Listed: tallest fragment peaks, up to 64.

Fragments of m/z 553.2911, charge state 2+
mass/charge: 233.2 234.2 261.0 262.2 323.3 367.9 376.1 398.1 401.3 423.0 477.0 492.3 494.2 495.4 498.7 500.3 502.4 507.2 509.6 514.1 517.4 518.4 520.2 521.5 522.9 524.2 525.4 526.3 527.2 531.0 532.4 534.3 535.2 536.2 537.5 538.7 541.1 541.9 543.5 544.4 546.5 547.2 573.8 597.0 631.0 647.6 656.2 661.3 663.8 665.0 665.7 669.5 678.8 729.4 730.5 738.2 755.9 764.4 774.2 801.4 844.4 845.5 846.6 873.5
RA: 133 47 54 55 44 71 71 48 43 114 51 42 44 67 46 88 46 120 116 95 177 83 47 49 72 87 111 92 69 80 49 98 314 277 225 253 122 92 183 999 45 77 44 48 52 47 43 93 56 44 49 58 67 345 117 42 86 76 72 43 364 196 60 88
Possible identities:
#1 FP[Oxidation]AP[Oxidation]SVRGSR: 60%
Neutral mass: 1104.568 Da
Peak assignments: y(2) (262.2); y(6) (661.3); b(2) (261.0); b(5) (532.4); b(8) (844.4); b(5)-H2O (514.1); a(2) (233.2); p-H2O 2+ (544.4)

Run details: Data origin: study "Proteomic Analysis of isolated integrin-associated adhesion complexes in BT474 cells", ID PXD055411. The sample originates from Homo sapiens. Isolated adhesion complexes digested to peptides; nanoACQUITY UPLC with 0.1% formic acid/acetonitrile gradient, LTQ-Orbitrap XL, Orbitrap MS at 30,000 resolution, top-12 ion trap MS/MS, dynamic exclusion. Recorded for this sample: strain: BT474; material: isolated integrin-associated adhesion complexes. The fragment scans are low resolution (about ±0.5 m/z).